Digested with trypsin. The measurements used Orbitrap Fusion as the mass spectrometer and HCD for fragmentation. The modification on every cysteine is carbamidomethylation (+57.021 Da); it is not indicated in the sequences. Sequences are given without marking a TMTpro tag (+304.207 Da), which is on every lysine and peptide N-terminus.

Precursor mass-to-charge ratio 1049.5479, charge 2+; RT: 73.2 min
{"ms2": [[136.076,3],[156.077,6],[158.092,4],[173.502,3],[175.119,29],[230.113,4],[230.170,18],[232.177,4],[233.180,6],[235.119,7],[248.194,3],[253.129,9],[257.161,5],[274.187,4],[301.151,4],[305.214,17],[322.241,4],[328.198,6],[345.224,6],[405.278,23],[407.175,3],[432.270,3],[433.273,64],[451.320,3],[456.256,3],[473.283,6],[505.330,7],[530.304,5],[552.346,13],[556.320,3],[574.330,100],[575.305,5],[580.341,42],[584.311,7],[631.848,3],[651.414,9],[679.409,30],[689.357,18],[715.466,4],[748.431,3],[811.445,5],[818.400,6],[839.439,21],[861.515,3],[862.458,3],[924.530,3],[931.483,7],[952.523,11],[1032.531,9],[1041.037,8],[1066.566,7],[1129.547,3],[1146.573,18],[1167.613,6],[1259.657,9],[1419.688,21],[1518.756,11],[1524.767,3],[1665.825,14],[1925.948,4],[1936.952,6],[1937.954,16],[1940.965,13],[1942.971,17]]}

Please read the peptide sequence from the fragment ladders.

A neutral mass of 2097.081 Da follows from the precursor at m/z 1049.5479 with charge 2+.

y ladder, starting at 19.018 for water plus a proton, read from the C-terminus:
y1 175.119: +156.101 = R
y2 274.187: +99.068 = V
y3 345.224: +71.037 = A
y4 473.283: +128.059 = Q
y5 574.330: +101.047 = T
y6 689.357: +115.027 = D
y7 818.400: +129.043 = E
y8 931.483: +113.083 = L/I
y9 1032.531: +101.048 = T
y10 1146.573: +114.042 = N
y11 1259.657: +113.084 = L/I
y12 1419.688: +160.031 = C(+57.02)
y13 1518.756: +99.068 = V
y14 1665.825: +147.069 = F
Final y -> MH+: 432.26 = Q with the terminal +304.21

The b series is read from the N-terminus and starts from a proton (1.007):
b1 433.273: +432.266 = Q with the terminal +304.21
b2 580.341: +147.068 = F
b3 679.409: +99.068 = V
b4 839.439: +160.030 = C(+57.02)
b5 952.523: +113.084 = L/I
b6 1066.566: +114.043 = N
b7 1167.613: +101.047 = T
b? 1524.767: +357.154 = unidentified residues

Assigned peptide QFVCINTLEDTQAVR, theoretical mass 2097.085 Da. Telling L from I takes more than these masses.

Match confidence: 99%
What each peak is: y1 = 175.119, y2 = 274.187, y3 = 345.224, y4 = 473.283, y5 = 574.330, y6 = 689.357, y7 = 818.400, y8 = 931.483, y9 = 1032.531, y10 = 1146.573, y11 = 1259.657, y12 = 1419.688, y13 = 1518.756, y14 = 1665.825, b1 = 433.273, b2 = 580.341, b3 = 679.409, b4 = 839.439, b5 = 952.523, b6 = 1066.566, b7 = 1167.613, b10 = 1524.767, y1-NH3 = 158.092, y2-NH3 = 257.161, y3-NH3 = 328.198, y4-NH3 = 456.256, y5-H2O = 556.320, y10-NH3 = 1129.547, a1 = 405.278, a2 = 552.346, a3 = 651.414, a4 = 811.445, a5 = 924.530, prec-NH3²⁺ = 1041.037, internal TQ = 230.113, internal TQA = 301.151, internal FVC = 407.175, intact tag = 305.214